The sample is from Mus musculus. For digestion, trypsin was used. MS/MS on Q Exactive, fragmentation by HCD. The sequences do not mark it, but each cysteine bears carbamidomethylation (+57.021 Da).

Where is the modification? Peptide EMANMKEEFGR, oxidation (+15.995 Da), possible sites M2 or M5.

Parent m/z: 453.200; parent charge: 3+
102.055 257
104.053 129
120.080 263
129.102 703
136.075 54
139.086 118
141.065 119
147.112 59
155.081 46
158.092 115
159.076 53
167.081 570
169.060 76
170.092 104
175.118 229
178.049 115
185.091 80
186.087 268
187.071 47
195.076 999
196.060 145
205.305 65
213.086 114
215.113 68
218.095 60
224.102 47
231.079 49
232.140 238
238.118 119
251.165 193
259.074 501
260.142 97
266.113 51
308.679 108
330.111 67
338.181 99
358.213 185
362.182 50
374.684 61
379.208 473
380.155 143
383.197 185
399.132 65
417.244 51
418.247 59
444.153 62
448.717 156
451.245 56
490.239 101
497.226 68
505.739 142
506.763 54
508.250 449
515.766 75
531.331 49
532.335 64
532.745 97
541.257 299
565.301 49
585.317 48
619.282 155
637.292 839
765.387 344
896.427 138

Ion(s) y(7) 2+ at 448.717, y(8) 2+ at 505.739 and y(9) 2+ at 541.257: match for M2, no match for M5. Modified at M2: EM[+15.9949]ANMKEEFGR.

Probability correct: 0.99
Fragment annotation: a(1) 102.055, Imm-M 104.053, Imm-F 120.080, y(1)-NH3 158.092, y(1) 175.118, internal AN 186.087, b(2)-CH4SO 213.086, y(2)-NH3 215.113, y(2) 232.140, b(2)-H2O 259.074, internal MK 260.142, b(3)-H2O 330.111, y(3)-NH3 362.182, y(6)-NH3 2+ 374.684, y(3) 379.208, y(6) 2+ 383.197, b(4)-H2O 444.153, y(7) 2+ 448.717, y(4)-H2O 490.239, y(8)-NH3 2+ 497.226, y(8) 2+ 505.739, y(4) 508.250, y(9)-NH3 2+ 532.745, y(9) 2+ 541.257, y(5)-H2O 619.282, y(5) 637.292, y(6) 765.387, y(7) 896.427